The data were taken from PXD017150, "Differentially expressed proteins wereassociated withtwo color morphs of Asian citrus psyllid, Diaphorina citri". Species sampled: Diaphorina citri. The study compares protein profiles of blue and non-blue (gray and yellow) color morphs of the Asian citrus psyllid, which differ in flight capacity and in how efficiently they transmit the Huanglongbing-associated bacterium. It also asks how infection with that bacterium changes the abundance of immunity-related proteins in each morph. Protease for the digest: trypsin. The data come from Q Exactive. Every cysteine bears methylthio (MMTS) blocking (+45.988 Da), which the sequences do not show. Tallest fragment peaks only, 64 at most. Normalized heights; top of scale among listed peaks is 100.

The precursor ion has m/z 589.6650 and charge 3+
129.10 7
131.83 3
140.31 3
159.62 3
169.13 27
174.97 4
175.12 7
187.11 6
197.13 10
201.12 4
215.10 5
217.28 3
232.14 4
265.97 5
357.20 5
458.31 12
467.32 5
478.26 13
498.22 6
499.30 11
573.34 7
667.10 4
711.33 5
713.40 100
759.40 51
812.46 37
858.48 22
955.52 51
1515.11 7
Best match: RTGAIVDVPVGEDLLGR
Probability correct: 0.99
Modified residues: none | Elemental formula: C76H131N23O25 | Precursor error: +2.6 ppm | Intensity explained: 88% | Measured neutral mass: 1765.973 Da | Residues the ladder does not order: R1-I5, V6-D7, G11-E12
Ion assignments: y1 at 175.12, y2 at 232.14, y4 at 458.31, y5 at 573.34, y7 at 759.40, y8 at 858.48, y9 at 955.52, y9 2+ at 478.26, b5 at 499.30, b7 at 713.40, b7 2+ at 357.20, b8 at 812.46, int VP-CO at 169.13, int VD-CO at 187.11, int VP at 197.13, int VD at 215.10, int PVGED at 498.22